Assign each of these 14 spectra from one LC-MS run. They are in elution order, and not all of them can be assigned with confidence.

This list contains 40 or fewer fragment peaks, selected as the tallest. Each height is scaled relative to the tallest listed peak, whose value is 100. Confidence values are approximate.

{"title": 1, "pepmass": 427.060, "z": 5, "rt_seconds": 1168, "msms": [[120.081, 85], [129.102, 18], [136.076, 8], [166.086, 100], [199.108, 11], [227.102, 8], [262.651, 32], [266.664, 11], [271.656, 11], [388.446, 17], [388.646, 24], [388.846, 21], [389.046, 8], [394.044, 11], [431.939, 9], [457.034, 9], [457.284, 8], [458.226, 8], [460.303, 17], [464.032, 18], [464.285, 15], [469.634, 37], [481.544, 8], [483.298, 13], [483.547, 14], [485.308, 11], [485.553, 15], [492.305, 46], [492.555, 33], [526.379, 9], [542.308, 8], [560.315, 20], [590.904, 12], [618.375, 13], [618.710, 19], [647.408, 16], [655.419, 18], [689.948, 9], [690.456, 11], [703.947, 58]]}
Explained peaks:
y1	166.086
y12^3	492.305
b5	560.315
b8^2	458.226
b16^3	618.375
b5-H2O	542.308
b5-H2O^2	271.656
internal-EVKK	485.308
imm. F	120.081
b16^3+i	618.710
Rank 1: RKSSTPEEVKKRKKAVLF, fairly confident, 90%
Calculated mass: 2130.2637 Da
Stretches of unproven order: R1-T5, V9-V16

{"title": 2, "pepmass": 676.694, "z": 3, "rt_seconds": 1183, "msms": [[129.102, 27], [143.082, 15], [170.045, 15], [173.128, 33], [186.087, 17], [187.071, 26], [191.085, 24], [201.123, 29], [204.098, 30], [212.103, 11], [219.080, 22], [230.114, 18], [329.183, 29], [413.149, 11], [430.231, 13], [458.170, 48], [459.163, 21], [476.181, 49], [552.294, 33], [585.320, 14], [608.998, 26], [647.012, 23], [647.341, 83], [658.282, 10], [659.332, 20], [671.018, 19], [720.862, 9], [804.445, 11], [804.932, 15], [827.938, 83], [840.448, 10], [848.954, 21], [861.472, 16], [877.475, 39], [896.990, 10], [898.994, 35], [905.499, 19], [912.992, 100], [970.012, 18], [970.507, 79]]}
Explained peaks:
y2	204.098
y14^2	720.862
y16^2	848.954
y17^2	905.499
b2	219.080
b15^2	827.938
b16^2	877.475
b17^2	912.992
b18^2	970.012
y2-H2O	186.087
y2-NH3	187.071
y16-NH3^2	840.448
y17-NH3^2	896.990
a2	191.085
precursor-NH3^3	671.018
Rank 1: SMIKKPRPTRAEGSDVANA, fairly confident, 90%
Calculated mass: 2027.0582 Da
Stretches of unproven order: S1-M2, P6-D15

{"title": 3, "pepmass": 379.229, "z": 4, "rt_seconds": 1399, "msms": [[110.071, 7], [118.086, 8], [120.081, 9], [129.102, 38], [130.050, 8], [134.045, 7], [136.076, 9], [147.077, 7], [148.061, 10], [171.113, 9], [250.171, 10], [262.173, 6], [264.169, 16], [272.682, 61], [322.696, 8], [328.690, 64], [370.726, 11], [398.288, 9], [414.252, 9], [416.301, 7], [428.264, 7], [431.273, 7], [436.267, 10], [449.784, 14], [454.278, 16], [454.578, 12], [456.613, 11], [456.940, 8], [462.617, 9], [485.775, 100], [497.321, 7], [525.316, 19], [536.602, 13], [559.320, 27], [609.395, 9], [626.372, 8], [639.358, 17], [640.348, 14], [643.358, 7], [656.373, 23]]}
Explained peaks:
y1	147.077
y3	431.273
y4^2	272.682
b8^2	428.264
b9^2	485.775
b12^3	456.613
y1-NH3	130.050
y4-NH3^2	264.169
internal-IRK	398.288
Rank 1: ARSRLTVADIRKQ, fairly confident, 90%
Calculated mass: 1512.8849 Da
Stretches of unproven order: A1-A8, R11-K12

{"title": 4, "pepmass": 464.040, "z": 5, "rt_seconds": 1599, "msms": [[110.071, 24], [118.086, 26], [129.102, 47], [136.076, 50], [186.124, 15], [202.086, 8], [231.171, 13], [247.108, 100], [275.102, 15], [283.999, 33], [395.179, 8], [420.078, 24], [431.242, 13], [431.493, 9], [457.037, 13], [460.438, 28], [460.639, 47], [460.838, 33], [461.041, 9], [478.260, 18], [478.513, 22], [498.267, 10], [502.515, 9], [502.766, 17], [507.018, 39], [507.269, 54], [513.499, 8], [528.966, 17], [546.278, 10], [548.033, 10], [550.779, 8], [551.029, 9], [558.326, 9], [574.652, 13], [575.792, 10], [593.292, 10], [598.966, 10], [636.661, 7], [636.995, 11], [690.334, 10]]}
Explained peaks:
y1	118.086
y2	231.171
y11^2	558.326
y15^3	528.966
y16^3	574.652
b2-NH3	275.102
precursor-H2O^5	460.438
precursor-NH3^5	460.639
imm. H	110.071
imm. Y	136.076
precursor-NH3^5+i	460.838
precursor-NH3^5+2i	461.041
Rank 1: QYDSTHGKFHGTVKAENGKLV, fairly confident, 90%
Calculated mass: 2315.1658 Da
Stretches of unproven order: Q1-T5, G7-H10, G11-K19

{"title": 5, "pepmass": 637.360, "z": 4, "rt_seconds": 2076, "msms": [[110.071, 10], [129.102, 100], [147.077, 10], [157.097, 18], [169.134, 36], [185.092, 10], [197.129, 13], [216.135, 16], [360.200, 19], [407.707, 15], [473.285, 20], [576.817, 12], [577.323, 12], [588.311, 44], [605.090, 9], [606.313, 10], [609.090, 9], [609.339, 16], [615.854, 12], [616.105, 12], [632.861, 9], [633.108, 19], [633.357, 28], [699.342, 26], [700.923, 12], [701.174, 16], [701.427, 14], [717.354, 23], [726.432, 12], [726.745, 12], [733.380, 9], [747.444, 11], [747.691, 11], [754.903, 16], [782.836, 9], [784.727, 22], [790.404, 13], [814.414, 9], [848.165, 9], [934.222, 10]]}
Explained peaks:
y11^2	576.817
y12^2	633.357
y14^2	754.903
b2	185.092
a2	157.097
precursor-H2O^4	632.861
precursor-NH3^4	633.108
imm. H	110.071
y11^2+i	577.323
Rank 1: SPGKVLLQSKDQITAGNAARKNHL, tentative, 60%

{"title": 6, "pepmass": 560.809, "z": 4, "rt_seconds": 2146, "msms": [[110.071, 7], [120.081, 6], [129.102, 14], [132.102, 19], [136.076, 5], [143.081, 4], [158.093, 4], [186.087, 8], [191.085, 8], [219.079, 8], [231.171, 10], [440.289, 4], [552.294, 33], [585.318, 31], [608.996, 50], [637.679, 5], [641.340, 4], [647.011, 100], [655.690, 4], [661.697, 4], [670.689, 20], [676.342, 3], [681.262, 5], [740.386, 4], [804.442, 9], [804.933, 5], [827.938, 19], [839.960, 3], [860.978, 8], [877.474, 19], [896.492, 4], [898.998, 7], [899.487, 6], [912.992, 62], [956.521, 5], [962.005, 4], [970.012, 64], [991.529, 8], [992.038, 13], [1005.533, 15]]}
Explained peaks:
y1	132.102
y2	231.171
b2	219.079
b15^2	827.938
b15^3	552.294
b16^2	877.474
b16^3	585.318
b17^2	912.992
b17^3	608.996
b18^2	970.012
b18^3	647.011
b19^2	1005.533
b19^3	670.689
a2	191.085
internal-AN-CO	158.093
internal-AN	186.087
Rank 1: SMIKKPRPTRAEGSDVANAVL, fairly confident, 90%
Calculated mass: 2239.2107 Da
Stretches of unproven order: S1-M2, I3-D15

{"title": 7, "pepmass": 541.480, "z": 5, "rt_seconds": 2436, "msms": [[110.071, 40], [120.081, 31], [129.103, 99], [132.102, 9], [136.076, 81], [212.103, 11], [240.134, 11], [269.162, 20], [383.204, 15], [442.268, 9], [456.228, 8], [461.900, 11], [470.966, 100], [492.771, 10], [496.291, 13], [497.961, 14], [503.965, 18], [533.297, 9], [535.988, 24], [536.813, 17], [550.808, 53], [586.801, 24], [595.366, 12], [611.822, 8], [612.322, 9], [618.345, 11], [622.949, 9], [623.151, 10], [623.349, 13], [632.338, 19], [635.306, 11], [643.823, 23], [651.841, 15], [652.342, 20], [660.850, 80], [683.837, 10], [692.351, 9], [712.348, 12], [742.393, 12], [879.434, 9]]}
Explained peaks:
y1	132.102
y2	269.162
y3	383.204
y4	496.291
y6	742.393
y8^2	492.771
y10^2	586.801
y11^2	643.823
y12^2	692.351
y12^3	461.900
b4	442.268
b10^2	550.808
b11^2	632.338
b12^2	660.850
y11-CH4SO^2	611.822
y11-NH3^2	635.306
y12-NH3^2	683.837
y13-NH3^2	712.348
y16-H2O^2	879.434
b2-H2O	240.134
b12-H2O^2	651.841
b12-NH3^2	652.342
internal-PN	212.103
imm. H	110.071
imm. Y	136.076
y11-CH4SO^2+i	612.322
Rank 1: KELAQTTRTAYGPNGMNKM(ox)VINHL, fairly confident, 90%; else KELAQTTRTAYGPNGM(ox)NKMVINHL, doubtful, 5%
The fragments leave the site open.
Calculated mass: 2702.3632 Da
Stretches of unproven order: K1-A4, Q5-A10, G15-M16, N17-K18, M19-V20

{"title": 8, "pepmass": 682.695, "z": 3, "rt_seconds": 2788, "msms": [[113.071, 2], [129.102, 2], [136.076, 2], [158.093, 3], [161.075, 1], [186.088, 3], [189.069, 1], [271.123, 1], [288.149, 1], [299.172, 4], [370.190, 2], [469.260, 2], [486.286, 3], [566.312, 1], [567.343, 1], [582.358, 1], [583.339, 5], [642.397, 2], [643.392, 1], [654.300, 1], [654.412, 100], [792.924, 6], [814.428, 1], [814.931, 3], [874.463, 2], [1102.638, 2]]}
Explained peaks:
y10	1102.638
y15^2	792.924
y16^2	874.463
b2	186.088
b3	299.172
a2	158.093
imm. Y	136.076
Rank 1: NALYPEGQAPVKKIQASTM, tentative, 60%

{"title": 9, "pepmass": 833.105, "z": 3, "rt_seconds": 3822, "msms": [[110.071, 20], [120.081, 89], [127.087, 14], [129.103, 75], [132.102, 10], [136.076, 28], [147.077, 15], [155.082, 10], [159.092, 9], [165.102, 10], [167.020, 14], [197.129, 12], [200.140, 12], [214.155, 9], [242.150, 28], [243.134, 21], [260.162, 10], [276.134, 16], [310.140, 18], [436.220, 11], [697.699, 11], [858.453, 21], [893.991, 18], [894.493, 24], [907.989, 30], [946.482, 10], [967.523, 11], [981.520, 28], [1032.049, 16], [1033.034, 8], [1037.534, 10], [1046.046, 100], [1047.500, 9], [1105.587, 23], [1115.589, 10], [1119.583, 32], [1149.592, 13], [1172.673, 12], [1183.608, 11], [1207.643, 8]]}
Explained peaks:
y1	132.102
y2	260.162
y15^2	967.523
y18^2	1149.592
b2	200.140
b14^2	858.453
b15^2	907.989
b16^2	981.520
b17^2	1046.046
b18^2	1119.583
b19^2	1183.608
y2-H2O	242.150
y2-NH3	243.134
y14-H2O^2	893.991
y14-NH3^2	894.493
b17-NH3^2	1037.534
internal-FQ	276.134
imm. F	120.081
imm. Y	136.076
Rank 1: AKSYNEQRIRQNVQVFEFQL, fairly confident, 90%
Calculated mass: 2496.2874 Da
Stretches of unproven order: A1-K2, S3-N5, E6-Q14

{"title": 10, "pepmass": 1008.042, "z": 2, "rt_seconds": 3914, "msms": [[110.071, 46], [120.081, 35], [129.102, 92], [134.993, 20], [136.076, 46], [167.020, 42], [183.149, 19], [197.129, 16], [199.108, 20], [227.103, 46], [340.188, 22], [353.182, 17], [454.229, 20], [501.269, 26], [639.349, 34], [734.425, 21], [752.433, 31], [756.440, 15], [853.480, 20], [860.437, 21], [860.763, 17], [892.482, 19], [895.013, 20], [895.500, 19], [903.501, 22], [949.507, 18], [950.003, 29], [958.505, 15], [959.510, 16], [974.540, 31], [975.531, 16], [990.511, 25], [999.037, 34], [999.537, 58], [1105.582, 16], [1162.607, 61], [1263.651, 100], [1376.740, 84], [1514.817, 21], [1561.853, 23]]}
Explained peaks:
y5	501.269
y7	756.440
y8	903.501
y9	974.540
y10	1105.582
y11	1162.607
y12	1263.651
y13	1376.740
y15	1561.853
y18^2	959.510
b2	227.103
b3	340.188
b4	454.229
b6	639.349
b7	752.433
b8	853.480
b14	1514.817
b17^2	892.482
b18^2	949.507
b7-H2O	734.425
a2	199.108
precursor-H2O^2	999.037
precursor-NH3^2	999.537
internal-VP	197.129
imm. F	120.081
b18^2+i	950.003
Rank 1: PELNGKLTGMAFRVPTANV, confident, 99%
Calculated mass: 2014.0670 Da
Stretches of unproven order: G5-K6, R13-V14, P15-A17

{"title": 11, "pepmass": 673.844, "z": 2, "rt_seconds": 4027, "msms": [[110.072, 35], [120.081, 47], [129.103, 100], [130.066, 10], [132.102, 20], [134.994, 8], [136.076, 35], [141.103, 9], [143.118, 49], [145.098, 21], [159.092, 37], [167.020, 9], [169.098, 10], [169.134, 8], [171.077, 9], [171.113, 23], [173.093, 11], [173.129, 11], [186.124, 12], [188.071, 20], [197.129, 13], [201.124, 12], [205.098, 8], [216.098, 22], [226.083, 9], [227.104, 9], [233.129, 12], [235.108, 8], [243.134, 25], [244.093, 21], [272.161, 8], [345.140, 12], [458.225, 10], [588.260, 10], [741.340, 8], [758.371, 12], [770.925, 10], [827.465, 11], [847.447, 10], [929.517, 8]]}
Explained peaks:
y1	132.102
b2	171.113
b3	272.161
b8	758.371
y2-H2O	243.134
y4-H2O	458.225
b8-NH3	741.340
a2	143.118
internal-TNE	345.140
Rank 1: GITSDANVLTNEL, fairly confident, 90%
Calculated mass: 1345.6725 Da
Stretches of unproven order: G1-I2, S4-V8, L9-E12

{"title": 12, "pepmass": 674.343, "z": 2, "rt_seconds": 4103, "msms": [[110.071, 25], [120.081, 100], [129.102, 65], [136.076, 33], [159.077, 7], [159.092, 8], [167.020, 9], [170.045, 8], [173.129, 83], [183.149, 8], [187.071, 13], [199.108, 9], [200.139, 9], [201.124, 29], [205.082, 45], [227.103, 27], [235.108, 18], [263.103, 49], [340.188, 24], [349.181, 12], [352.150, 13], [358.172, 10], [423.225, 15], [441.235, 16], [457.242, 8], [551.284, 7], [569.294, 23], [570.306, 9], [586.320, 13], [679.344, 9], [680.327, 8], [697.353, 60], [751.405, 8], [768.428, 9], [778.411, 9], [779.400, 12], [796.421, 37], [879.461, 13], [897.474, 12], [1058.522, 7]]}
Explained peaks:
y2	205.082
y3	352.150
b2	201.124
b8	897.474
y2-H2O	187.071
b7-H2O	751.405
b8-H2O	879.461
a2	173.129
internal-PEL	340.188
internal-TQQ	358.172
internal-PELT	441.235
internal-TQQV	457.242
internal-PELTQ	569.294
internal-PELTQQ	697.353
imm. F	120.081
Rank 1: TVPELTQQVFDA, fairly confident, 90%
Calculated mass: 1346.6718 Da
Stretches of unproven order: T1-V2, P3-Q8, D11-A12

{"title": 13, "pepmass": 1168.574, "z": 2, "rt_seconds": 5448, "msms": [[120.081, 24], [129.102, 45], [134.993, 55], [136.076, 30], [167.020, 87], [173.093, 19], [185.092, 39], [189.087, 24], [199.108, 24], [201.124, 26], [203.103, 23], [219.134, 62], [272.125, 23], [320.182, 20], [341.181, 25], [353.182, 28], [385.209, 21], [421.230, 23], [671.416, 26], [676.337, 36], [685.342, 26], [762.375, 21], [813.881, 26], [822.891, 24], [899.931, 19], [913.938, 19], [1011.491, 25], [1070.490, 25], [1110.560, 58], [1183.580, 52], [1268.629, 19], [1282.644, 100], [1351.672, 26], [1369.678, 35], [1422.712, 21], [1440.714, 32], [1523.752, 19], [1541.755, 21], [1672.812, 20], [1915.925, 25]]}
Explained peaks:
y2	219.134
y3	320.182
y4	421.230
b2	173.093
b10	1070.490
b11	1183.580
b12	1282.644
b13	1369.678
b13^2	685.342
b14	1440.714
b15	1541.755
b16	1672.812
b19	1915.925
y2-H2O	201.124
b4-H2O	353.182
b13-H2O	1351.672
b13-H2O^2	676.337
b14-H2O	1422.712
b15-H2O	1523.752
b15-H2O^2	762.375
b18-H2O^2	899.931
internal-TT-H2O	185.092
internal-TS	189.087
internal-TP	199.108
internal-TT	203.103
imm. Y	136.076
Rank 1: ATPTYGDLNHLVSATMSGVTTSL, confident, 99%
Calculated mass: 2335.1366 Da
Stretches of unproven order: A1-T2, P3-H10, S17-V19, S22-L23

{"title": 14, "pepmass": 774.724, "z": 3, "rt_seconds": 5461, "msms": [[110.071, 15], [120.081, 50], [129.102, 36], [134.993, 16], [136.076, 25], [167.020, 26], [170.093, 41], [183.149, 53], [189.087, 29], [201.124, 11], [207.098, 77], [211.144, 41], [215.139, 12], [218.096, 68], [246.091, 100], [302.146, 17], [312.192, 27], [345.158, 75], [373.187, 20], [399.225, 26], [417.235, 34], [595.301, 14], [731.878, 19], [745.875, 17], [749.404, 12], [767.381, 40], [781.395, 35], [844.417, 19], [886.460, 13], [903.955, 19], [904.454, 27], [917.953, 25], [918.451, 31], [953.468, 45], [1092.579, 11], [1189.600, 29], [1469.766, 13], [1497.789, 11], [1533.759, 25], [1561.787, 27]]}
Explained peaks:
y2	207.098
y4	417.235
b2	246.091
b3	345.158
b9	1092.579
b12	1533.759
b12^2	767.381
b14^2	844.417
b15^2	917.953
b16^2	953.468
y2-H2O	189.087
y4-H2O	399.225
a2	218.096
internal-PL-CO	183.149
internal-PL	211.144
internal-LT	215.139
internal-PLT	312.192
internal-PGFA	373.187
imm. H	110.071
imm. F	120.081
b15^2+i	918.451
Rank 1: NMVPFPRLHFFM(ox)PGFAPLTS, fairly confident, 90%
Calculated mass: 2321.1489 Da
Stretches of unproven order: N1-M2, P4-H9, F10-M12, P13-G14, P17-L18, T19-S20

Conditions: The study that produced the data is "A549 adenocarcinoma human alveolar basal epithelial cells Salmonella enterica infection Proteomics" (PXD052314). Species in the dataset: Escherichia coli and Homo sapiens. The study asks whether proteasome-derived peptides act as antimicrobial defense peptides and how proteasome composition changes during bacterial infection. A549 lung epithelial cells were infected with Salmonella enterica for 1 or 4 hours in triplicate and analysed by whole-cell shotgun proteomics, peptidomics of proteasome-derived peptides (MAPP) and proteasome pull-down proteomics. These peptides were analyzed without prior protease digestion. Instrument: Orbitrap Exploris 480, HCD.